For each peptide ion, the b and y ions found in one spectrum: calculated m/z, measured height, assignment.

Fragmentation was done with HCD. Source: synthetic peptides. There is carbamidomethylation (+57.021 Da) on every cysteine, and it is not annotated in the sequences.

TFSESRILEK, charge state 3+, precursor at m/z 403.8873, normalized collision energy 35
147.113 999 y1
249.123 135 b2
276.155 146 y2
373.232 237 y6++
389.239 93 y3
437.753 112 y7++
481.269 931 y8++
554.803 227 y9++
745.457 319 y6
874.499 144 y7
934.499 54 b8
961.531 191 y8

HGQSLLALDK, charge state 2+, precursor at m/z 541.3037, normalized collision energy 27
147.113 402 y1
195.088 553 b2
262.135 684 b5++
262.140 684 y2
318.677 94 b6++
323.146 137 b3
354.195 132 b7++
375.224 262 y3
410.178 57 b4
446.261 248 y4
523.262 189 b5
559.345 110 y5
636.346 349 b6
672.429 42 y6
707.383 602 b7
759.461 259 y7
820.468 393 b8
887.520 350 y8
935.495 462 b9
944.541 999 y9

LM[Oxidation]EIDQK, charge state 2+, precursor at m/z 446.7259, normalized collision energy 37
147.113 735 y1
261.127 558 b2
275.171 999 y2
390.169 392 b3
390.198 538 y3
503.282 395 y4
618.280 26 b5
632.325 523 y5
779.360 256 y6

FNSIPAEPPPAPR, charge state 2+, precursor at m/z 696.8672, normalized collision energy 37
175.119 19 y1
262.119 412 b2
272.172 41 y2
317.687 61 y6++
343.209 6 y3
349.151 271 b3
440.262 56 y4
466.253 14 y9++
537.314 89 y5
634.367 999 y6
763.410 37 y7
834.447 48 y8
931.500 947 y9
1044.584 17 y10
1131.616 35 y11

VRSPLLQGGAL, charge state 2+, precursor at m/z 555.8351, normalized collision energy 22
132.102 147 y1
203.139 187 y2
256.177 70 b2
260.160 49 y3
317.182 258 y4
333.719 10 b6++
343.209 52 b3
397.748 80 b7++
426.259 102 b8++
440.262 4 b4
445.241 245 y5
454.769 526 b9++
490.288 999 b10++
506.301 2 y10++
553.346 162 b5
558.325 98 y6
666.430 338 b6
671.409 2 y7
768.461 42 y8
794.488 421 b7
851.510 107 b8
855.493 63 y9
908.531 221 b9
979.568 213 b10
1011.595 5 y10

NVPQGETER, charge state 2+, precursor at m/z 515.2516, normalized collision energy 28
175.119 14 y1
214.119 91 b2
360.170 5 y6++
405.209 6 y3
408.696 999 y7++
458.230 7 y8++
591.273 74 y5
719.332 47 y6
816.385 539 y7